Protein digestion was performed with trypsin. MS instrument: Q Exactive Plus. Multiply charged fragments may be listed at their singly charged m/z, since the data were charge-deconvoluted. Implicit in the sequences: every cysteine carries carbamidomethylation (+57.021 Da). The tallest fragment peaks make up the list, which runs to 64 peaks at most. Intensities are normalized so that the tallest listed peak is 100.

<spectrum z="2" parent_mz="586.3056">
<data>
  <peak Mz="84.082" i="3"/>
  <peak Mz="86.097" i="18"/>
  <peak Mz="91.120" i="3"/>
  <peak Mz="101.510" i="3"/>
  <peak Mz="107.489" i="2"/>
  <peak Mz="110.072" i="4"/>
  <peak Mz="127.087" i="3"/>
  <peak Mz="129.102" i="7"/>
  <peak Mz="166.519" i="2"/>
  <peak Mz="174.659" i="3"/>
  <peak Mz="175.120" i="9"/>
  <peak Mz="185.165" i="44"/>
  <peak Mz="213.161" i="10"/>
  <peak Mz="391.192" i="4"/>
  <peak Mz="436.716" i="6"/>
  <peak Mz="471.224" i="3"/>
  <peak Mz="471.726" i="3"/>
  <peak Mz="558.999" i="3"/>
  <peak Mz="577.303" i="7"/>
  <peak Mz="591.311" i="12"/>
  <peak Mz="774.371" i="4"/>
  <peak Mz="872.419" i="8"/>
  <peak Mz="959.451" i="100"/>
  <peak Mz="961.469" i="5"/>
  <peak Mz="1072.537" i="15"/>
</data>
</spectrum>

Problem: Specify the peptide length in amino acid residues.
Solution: Residues: 11.

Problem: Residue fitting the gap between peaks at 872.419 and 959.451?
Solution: Taking the difference yields 87.032, in agreement with serine (S), residue mass 87.032.

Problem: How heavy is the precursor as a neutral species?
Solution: The calculation (m/z − 1.00728) × 2 returns 1170.597 Da.

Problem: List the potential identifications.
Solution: VISSGHTVSER
Assignment confidence: 0.99

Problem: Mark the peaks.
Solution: L/I immonium at 86.10; H immonium at 110.07; y1 at 175.12; a2 at 185.17; b2 at 213.16; y3 at 391.19; y8(2+) at 436.72; y9-H2O(2+) at 471.22; y9-NH3(2+) at 471.73; prec-H2O(2+) at 577.30; y5 at 591.31; y8 at 872.42; y9 at 959.45; y10 at 1072.54